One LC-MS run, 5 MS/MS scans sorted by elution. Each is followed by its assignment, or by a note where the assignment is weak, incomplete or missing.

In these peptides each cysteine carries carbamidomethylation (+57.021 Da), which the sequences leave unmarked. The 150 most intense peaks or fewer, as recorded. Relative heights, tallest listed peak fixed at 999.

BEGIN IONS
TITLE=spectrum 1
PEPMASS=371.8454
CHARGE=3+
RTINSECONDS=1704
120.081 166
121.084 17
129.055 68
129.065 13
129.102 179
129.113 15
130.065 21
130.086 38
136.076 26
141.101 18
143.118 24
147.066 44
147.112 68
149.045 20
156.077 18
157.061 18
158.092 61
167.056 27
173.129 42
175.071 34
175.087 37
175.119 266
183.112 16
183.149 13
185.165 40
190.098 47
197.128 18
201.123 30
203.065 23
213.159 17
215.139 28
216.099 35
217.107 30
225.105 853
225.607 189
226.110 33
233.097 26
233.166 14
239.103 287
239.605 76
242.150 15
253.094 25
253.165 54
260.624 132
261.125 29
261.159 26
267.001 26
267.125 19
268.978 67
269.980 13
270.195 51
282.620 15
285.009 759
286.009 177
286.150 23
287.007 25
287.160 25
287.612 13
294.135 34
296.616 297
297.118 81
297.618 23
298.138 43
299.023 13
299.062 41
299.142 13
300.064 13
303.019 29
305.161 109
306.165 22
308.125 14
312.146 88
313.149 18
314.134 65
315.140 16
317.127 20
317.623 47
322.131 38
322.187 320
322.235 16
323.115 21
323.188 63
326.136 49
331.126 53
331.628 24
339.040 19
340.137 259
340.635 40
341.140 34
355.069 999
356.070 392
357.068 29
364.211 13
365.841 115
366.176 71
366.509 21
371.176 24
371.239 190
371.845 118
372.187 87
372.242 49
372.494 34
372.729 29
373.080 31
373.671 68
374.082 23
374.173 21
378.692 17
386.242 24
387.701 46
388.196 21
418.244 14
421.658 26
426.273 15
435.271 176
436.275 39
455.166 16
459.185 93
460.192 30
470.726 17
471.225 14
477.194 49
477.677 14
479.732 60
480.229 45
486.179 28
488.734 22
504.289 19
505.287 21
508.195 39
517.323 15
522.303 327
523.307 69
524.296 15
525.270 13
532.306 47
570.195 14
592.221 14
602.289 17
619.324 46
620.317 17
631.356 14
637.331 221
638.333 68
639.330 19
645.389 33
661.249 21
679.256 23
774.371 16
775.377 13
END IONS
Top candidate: no confident match

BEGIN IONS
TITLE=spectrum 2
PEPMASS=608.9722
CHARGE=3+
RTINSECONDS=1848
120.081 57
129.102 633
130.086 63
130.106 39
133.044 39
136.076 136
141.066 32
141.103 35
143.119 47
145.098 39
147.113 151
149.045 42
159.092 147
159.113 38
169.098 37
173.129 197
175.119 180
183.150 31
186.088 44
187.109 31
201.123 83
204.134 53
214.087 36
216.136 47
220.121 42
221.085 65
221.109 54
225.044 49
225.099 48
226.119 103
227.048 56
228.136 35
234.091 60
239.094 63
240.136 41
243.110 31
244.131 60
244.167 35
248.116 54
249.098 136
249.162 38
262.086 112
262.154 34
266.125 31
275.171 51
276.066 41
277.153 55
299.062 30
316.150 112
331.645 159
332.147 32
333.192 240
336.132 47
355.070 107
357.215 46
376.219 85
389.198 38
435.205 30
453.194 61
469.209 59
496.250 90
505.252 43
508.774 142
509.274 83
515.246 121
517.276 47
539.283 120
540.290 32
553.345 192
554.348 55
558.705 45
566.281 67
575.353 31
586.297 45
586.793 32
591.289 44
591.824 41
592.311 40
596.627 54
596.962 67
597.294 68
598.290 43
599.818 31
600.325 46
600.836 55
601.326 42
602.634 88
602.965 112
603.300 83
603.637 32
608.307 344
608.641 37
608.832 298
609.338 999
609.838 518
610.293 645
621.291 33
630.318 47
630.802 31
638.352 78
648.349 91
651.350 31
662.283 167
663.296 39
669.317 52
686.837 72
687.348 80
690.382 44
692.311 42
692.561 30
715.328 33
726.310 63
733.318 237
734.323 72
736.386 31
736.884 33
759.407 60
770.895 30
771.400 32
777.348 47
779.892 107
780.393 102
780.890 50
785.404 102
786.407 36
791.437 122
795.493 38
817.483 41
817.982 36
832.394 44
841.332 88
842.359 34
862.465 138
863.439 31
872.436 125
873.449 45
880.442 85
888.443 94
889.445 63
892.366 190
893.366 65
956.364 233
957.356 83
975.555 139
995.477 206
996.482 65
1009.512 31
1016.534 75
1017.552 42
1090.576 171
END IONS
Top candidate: unidentified
Seems to contain ions of: KEADAM(ox)AVDGGQVYTAGK [z=3] - 147.113 -> y1+ | 204.134 -> y2+ | 275.171 -> y3+ | 376.219 -> y4+ | 515.246 -> b5+ | 539.283 -> y5+ | 638.352 -> y6+ | 662.283 -> b6+ | 733.318 -> b7+ | 995.477 -> y10+

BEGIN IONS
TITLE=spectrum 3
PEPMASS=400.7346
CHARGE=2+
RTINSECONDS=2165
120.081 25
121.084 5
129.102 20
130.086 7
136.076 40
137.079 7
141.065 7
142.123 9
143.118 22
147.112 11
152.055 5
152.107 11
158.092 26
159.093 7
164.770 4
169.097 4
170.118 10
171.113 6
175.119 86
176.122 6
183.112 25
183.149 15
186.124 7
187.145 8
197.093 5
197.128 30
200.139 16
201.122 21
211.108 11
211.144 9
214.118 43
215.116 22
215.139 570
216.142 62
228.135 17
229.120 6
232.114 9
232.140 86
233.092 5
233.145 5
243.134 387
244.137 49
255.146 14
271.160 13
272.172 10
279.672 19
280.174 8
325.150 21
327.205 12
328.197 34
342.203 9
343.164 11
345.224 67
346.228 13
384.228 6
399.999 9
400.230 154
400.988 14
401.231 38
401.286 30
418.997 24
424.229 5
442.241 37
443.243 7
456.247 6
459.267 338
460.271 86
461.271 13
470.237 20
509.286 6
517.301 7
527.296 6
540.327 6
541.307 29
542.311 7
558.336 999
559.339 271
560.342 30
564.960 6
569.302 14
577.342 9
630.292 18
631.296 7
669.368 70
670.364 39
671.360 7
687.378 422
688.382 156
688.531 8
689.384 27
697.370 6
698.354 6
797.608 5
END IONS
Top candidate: LEVNLGR
Probability correct: 98%
Modified residues: none
Calculated monoisotopic mass: 799.4552 Da
Precursor error: -0.7 ppm
Fragment annotation: 143.118 -> int LG-CO | 158.092 -> y1-NH3+ | 171.113 -> int LG | 175.119 -> y1+ | 176.122 -> y1+ isotope | 186.124 -> int VN-CO | 200.139 -> int NL-CO | 201.122 -> int EV-CO | 211.108 -> int EV-H2O | 214.118 -> int VN | 215.116 -> y2-NH3+ | 215.139 -> a2+ | 216.142 -> a2+ isotope | 228.135 -> int NL | 229.120 -> int EV | 232.140 -> y2+ | 233.145 -> y2+ isotope | 243.134 -> b2+ | 244.137 -> b2+ isotope | 271.160 -> y5-NH3++ | 279.672 -> y5++ | 280.174 -> y5++ isotope | 325.150 -> int EVN-H2O | 327.205 -> int VNL | 328.197 -> y3-NH3+ | 342.203 -> b3+ | 343.164 -> int EVN | 345.224 -> y3+ | 346.228 -> y3+ isotope | 442.241 -> y4-NH3+ | 443.243 -> y4-NH3+ isotope | 456.247 -> b4+ | 459.267 -> y4+ | 460.271 -> y4+ isotope | 461.271 -> y4+ 2nd isotope | 541.307 -> y5-NH3+ | 542.311 -> y5-NH3+ isotope | 558.336 -> y5+ | 559.339 -> y5+ isotope | 560.342 -> y5+ 2nd isotope | 669.368 -> y6-H2O+ | 687.378 -> y6+ | 688.382 -> y6+ isotope | 689.384 -> y6+ 2nd isotope

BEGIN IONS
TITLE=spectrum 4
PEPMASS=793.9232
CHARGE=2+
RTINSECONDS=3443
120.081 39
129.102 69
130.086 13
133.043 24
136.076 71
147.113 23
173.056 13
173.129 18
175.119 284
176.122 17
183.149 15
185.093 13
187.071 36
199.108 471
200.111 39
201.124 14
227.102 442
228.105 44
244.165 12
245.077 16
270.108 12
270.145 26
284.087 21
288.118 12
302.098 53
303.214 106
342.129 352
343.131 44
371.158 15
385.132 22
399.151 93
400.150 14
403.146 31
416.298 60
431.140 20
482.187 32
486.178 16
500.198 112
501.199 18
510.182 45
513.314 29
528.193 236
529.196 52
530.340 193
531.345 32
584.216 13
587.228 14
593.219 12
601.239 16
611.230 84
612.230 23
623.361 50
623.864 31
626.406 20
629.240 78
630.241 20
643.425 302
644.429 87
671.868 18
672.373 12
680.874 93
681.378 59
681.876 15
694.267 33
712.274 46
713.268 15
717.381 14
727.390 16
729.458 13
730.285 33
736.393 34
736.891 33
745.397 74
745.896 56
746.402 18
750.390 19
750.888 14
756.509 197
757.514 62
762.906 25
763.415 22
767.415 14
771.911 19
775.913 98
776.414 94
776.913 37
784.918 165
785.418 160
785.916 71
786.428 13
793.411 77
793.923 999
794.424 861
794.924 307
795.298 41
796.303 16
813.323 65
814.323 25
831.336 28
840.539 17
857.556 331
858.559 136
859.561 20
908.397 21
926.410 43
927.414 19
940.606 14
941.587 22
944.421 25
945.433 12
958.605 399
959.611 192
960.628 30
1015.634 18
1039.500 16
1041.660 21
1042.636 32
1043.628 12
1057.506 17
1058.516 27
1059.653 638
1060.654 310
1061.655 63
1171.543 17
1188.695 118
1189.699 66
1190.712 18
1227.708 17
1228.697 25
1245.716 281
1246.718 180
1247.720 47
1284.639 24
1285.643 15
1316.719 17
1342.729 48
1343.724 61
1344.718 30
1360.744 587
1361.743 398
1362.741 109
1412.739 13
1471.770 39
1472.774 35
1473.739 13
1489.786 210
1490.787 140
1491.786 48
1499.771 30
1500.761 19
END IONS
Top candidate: not identified

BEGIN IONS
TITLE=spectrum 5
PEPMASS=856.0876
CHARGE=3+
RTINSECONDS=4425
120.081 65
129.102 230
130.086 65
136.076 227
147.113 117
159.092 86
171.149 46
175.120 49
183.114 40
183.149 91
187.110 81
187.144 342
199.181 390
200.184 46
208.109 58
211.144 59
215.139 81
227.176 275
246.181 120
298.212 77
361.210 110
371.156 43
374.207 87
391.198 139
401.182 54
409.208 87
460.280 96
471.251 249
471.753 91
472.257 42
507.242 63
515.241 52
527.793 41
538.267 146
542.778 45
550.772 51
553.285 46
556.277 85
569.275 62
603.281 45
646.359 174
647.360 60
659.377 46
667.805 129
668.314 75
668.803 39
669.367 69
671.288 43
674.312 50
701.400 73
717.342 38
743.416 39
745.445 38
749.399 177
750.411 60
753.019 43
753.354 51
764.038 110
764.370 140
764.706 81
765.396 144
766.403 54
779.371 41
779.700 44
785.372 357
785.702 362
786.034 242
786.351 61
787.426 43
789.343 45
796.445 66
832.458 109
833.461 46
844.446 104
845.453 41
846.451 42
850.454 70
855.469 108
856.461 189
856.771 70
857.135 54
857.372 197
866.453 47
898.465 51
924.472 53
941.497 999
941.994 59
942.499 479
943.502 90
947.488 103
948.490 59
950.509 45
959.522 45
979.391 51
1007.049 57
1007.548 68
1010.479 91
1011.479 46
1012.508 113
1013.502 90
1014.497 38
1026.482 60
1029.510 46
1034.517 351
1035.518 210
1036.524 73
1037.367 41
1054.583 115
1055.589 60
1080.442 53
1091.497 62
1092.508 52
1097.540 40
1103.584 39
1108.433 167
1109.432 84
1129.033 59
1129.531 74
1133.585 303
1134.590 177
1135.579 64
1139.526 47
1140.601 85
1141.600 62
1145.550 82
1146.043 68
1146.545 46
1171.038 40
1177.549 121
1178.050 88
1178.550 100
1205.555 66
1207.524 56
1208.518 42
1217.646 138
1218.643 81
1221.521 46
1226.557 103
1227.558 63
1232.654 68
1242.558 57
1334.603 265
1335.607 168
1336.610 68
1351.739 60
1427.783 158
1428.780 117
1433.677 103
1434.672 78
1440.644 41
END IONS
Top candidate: no peptide assigned
Seems to contain ions of: TIPPM(ox)VMDKVDVSECTPVFAGMK [z=3] - 147.113 -> y1+ | 215.139 -> b2+ | 556.277 -> b5+ | 749.399 -> y7+ | 850.454 -> y8+ | 1010.479 -> y9+ | 1029.510 -> b9+ | 1139.526 -> y10+ | 1226.557 -> y11+ | 1440.644 -> y13+

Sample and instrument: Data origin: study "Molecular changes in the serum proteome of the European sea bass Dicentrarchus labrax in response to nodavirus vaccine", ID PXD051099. Taxon: Dicentrarchus labrax. Sample conditions: material: blood serum. Proteolytic enzyme: trypsin. Which instrument? Orbitrap Exploris 480.